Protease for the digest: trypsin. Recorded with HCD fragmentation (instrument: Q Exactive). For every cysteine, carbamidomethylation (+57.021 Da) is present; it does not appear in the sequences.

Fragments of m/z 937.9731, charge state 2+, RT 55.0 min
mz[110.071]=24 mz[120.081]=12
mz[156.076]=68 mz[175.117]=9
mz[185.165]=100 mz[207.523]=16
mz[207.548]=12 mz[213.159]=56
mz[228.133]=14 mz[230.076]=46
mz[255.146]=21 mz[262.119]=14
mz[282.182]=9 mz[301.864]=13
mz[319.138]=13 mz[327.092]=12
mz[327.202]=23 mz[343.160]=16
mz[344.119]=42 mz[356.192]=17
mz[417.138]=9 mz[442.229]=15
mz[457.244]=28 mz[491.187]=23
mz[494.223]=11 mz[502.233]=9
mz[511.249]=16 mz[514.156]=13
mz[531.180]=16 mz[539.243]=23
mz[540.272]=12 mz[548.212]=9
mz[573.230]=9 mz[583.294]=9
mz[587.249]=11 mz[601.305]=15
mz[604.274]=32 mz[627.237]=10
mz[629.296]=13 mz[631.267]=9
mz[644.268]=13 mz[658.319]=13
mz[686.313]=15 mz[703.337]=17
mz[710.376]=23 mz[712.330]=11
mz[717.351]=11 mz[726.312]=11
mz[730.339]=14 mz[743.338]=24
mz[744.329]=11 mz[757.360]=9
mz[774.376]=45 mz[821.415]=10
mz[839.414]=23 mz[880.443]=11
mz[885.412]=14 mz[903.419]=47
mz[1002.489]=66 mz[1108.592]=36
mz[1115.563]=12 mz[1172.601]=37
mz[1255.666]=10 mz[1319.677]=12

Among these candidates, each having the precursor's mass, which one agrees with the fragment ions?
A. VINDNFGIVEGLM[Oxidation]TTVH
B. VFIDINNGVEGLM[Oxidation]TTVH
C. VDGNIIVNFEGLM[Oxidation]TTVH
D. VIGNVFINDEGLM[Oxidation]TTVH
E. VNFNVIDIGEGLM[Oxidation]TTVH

Answer: A

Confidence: firm
Fragment assignments:
- y1 +H, 156.076
- y2 +V, 255.146
- y3 +T, 356.192
- y4 +T, 457.244
- y5 +M[Oxidation], 604.274
- y6 +L, 717.351
- y7 +G, 774.376
- y8 +E, 903.419
- y9 +V, 1002.489
- y10 +I, 1115.563
- y11 +G, 1172.601
- y12 +F, 1319.677
- b2 +VI, 213.159
- b3 +N, 327.202
- b4 +D, 442.229
- b6 +NF, 703.337
- y8-18, 885.412
- y11-64, 1108.592
- y12-64, 1255.666
- b5-17, 539.243
- b6-17, 686.313
- b7-17, 743.338
- a2, 185.165
- internal IN, 228.133
- internal ND, 230.076
- internal NF, 262.119
- internal NFG, 319.138
- internal IND, 343.160
- internal NDN, 344.119
- internal NDNF, 491.187
- imm(H), 110.071
- imm(F), 120.081